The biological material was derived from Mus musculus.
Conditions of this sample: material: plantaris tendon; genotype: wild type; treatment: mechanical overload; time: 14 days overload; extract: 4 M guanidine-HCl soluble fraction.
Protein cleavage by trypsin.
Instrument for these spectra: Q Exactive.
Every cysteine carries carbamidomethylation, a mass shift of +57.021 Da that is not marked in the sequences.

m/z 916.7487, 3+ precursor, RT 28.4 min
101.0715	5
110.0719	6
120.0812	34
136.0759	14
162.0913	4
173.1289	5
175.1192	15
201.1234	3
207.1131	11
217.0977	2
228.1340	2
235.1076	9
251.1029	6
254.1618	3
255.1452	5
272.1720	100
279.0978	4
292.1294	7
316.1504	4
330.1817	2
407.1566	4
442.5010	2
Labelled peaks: 175.1192 = y1 +R | 272.1720 = y2 +P | 235.1076 = b2 +FS | 254.1618 = y2-H2O | 255.1452 = y2-NH3 | 217.0977 = b2-H2O | 330.1817 = b3-H2O | 207.1131 = a2 | 173.1289 = int(SL-CO) | 201.1234 = int(SL) | 228.1340 = int(QV) | 251.1029 = int(DY-CO) | 279.0978 = int(DY) | 292.1294 = int(YQ) | 316.1504 = int(SLD) | 407.1566 = int(DYQ) | 101.0715 = imm(Q) | 110.0719 = imm(H) | 120.0812 = imm(F) | 136.0759 = imm(Y)
Putative peptide: FSLDYQVITGGHYDVDCYVEDPR (0.60)